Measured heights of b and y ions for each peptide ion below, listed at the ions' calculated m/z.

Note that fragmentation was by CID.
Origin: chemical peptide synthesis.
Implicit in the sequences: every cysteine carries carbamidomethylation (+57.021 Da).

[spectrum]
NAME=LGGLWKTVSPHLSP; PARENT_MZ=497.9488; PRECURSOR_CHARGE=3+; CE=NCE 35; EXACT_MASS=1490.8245
          mz      rel_int        label
     171.113           40         b(2)
     203.103           30         y(2)
     228.134           30         b(3)
     319.169           20     y(6)(2+)
     341.218           40         b(4)
     368.703           10     y(7)(2+)
     378.724           30     b(7)(2+)
     419.227          110     y(8)(2+)
     428.258          120     b(8)(2+)
     453.246          130         y(4)
     471.774           30     b(9)(2+)
     483.274           50     y(9)(2+)
     527.298           60         b(5)
     550.298          100         y(5)
     576.314          140    y(10)(2+)
     588.830          100    b(11)(2+)
     632.856          110    y(11)(2+)
     637.330          290         y(6)
     645.372           70    b(12)(2+)
     655.393           50         b(6)
     661.367          240    y(12)(2+)
     688.888          999    b(13)(2+)
     689.878          440    y(13)(2+)
     736.399           20         y(7)
     756.440           40         b(7)
     837.446           20         y(8)
     855.509           20         b(8)

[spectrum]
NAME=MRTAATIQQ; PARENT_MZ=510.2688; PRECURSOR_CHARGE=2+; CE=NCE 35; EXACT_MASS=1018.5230
          mz      rel_int        label
     147.076           64         y(1)
     275.135          226         y(2)
     288.149           32         b(2)
     373.205           64     b(7)(2+)
     388.219          129         y(3)
     389.197           32         b(3)
     437.234          226     b(8)(2+)
     444.749           64     y(8)(2+)
     460.234          113         b(4)
     489.267          210         y(4)
     531.271          226         b(5)
     560.304           48         y(5)
     631.341           32         y(6)
     632.318          242         b(6)
     732.389           64         y(7)
     745.403          806         b(7)
     873.461          999         b(8)

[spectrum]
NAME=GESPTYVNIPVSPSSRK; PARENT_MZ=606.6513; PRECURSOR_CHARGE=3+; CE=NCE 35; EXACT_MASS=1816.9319
          mz      rel_int        label
     187.071           38         b(2)
     274.103           77         b(3)
     429.246          115     y(8)(2+)
     542.809           38    y(10)(2+)
     592.343           77    y(11)(2+)
     673.875           38    y(12)(2+)
     724.399           77    y(13)(2+)
     772.925          922    y(14)(2+)
     816.441          999    y(15)(2+)

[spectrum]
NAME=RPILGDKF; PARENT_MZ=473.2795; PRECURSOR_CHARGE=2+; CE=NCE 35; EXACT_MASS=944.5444
          mz      rel_int        label
     166.086          176         y(1)
     254.161          143         b(2)
     290.160           11     y(5)(2+)
     294.181          143         y(2)
     326.692           44     b(6)(2+)
     367.245          220         b(3)
     390.740          296     b(7)(2+)
     395.229           22     y(7)(2+)
     409.208           22         y(3)
     466.230           44         y(4)
     480.329          329         b(4)
     537.351          187         b(5)
     579.314           44         y(5)
     652.378          999         b(6)
     692.398           44         y(6)
     780.473          384         b(7)
     789.451           44         y(7)

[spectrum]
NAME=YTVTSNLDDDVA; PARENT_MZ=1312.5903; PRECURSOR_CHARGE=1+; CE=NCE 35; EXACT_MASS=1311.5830
          mz      rel_int        label
     534.204           26         y(5)
     552.266           13         b(5)
     647.288           26         y(6)
     666.309           65         b(6)
     761.331          298         y(7)
     779.393          130         b(7)
     848.363           65         y(8)
     894.420          169         b(8)
     949.411          143         y(9)
    1009.447          182         b(9)
    1048.479           78        y(10)
    1124.474          571        b(10)
    1223.543          999        b(11)

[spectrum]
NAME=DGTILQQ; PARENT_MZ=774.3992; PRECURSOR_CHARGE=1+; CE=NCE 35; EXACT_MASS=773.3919
          mz      rel_int        label
     274.103           30         b(3)
     275.135          220         y(2)
     387.187          150         b(4)
     388.219          380         y(3)
     500.271          360         b(5)
     501.303          100         y(4)
     602.351           40         y(5)
     628.330          999         b(6)
     659.372           30         y(6)